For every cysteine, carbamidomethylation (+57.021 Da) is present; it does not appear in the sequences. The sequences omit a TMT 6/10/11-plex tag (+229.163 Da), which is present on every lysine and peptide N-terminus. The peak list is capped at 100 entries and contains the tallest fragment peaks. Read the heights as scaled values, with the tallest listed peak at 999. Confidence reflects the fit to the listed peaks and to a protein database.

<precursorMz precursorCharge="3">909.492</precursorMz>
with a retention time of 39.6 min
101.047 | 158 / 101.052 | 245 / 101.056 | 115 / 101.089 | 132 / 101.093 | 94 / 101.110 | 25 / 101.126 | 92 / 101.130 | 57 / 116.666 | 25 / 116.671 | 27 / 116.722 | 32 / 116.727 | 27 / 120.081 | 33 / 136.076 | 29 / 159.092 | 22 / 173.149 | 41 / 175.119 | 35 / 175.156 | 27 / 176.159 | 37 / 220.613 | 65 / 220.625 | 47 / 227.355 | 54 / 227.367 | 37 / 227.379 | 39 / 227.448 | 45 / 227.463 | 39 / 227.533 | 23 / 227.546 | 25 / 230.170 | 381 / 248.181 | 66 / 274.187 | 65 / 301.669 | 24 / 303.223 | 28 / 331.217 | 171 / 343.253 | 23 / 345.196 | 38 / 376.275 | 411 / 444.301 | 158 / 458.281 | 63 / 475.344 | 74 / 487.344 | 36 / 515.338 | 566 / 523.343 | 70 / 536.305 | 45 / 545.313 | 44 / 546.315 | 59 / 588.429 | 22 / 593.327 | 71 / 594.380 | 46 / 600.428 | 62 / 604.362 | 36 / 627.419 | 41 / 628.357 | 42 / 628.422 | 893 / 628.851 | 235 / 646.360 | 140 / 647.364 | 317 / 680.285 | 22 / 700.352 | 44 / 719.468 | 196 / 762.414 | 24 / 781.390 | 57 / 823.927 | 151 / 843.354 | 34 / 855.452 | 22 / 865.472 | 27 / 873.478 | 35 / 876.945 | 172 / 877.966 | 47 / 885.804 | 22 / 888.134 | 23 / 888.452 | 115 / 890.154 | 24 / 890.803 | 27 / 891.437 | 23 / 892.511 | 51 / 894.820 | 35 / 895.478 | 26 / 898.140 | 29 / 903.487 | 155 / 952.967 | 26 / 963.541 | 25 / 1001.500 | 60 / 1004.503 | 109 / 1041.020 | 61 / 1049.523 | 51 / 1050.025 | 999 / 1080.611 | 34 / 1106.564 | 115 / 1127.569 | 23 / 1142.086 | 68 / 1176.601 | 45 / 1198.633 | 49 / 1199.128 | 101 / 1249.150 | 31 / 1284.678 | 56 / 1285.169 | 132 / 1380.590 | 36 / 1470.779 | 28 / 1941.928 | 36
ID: TLAIPPEEGFGEHREDMIVK
Posterior probability: 99%
Alternatives: -
Explained intensity: 58%; Precursor neutral mass: 2725.454 Da; Order not fixed by the main ion series: G9-E12, H13-R14, E15-D16
Fragment assignments: {"y16^2": 1050.025, "b4": 628.422, "b3": 515.338, "y1": 376.275, "whole tag": 230.170, "y8^2": 628.851, "y4": 719.468, "b1": 331.217, "b2": 444.301, "parent-18^3": 903.487, "y12^2": 823.927, "y17^2": 1106.564, "y13^2": 888.452, "b16^2": 1004.503, "y19^2 isotope": 1199.128, "y2": 475.344, "y18^2": 1142.086, "a4": 600.428, "y16-18^2": 1041.020, "y15^2": 1001.500, "y19^2": 1198.633, "a3": 487.344, "b8": 1080.611, "immonium F": 120.081, "b12": 1470.779, "a1": 303.223, "y14^2": 952.967, "y6": 963.541, "y3": 588.429}

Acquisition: Biological source: Oceanidesulfovibrio marinus. The digest was prepared with trypsin. Instrument = Q Exactive Plus; fragmentation = HCD.